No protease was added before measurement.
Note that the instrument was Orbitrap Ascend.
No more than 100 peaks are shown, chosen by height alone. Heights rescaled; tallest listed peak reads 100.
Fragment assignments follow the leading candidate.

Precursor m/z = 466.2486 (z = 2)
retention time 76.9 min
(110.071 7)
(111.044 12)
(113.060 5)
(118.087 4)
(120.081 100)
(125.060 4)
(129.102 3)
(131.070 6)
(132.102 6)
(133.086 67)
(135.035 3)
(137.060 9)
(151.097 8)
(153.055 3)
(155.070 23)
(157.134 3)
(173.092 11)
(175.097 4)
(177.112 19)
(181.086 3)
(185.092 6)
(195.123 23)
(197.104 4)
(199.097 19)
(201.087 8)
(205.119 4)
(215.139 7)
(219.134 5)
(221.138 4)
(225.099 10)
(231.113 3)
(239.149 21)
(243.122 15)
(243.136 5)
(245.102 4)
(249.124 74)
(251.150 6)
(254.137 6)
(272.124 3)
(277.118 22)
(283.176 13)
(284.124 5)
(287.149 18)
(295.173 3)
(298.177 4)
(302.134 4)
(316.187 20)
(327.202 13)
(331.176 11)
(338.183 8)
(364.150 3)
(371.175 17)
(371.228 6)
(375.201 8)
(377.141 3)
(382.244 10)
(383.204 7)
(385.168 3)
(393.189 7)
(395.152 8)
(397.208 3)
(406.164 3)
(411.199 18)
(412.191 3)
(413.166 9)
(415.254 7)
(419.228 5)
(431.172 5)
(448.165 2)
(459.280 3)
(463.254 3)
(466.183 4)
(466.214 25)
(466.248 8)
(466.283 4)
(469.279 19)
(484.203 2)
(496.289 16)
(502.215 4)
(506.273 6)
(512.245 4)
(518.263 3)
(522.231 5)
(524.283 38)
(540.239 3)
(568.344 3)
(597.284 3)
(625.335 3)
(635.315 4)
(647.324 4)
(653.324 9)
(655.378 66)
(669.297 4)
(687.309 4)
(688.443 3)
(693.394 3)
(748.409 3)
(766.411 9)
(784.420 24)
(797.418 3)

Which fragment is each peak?
y1 +I (132.102); y3 +HL (382.244); y4 +S (469.279); y5 +V (568.344); y6 +S (655.378); y7 +E (784.420); b2 +FE (277.118); b3 +S (364.150); b6 +VSH (687.309); y7-H2O (766.411); b6-H2O (669.297); a2 (249.124); prec++ (466.248); int SHL (338.183); int SVSH (411.199); Imm-H (110.071); Imm-F (120.081)

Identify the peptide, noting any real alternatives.
* FESVSHLI [99%]

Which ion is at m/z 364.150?
You are looking at b3 at m/z 364.150, which corresponds to the first 3 residues (FES), charge 1+.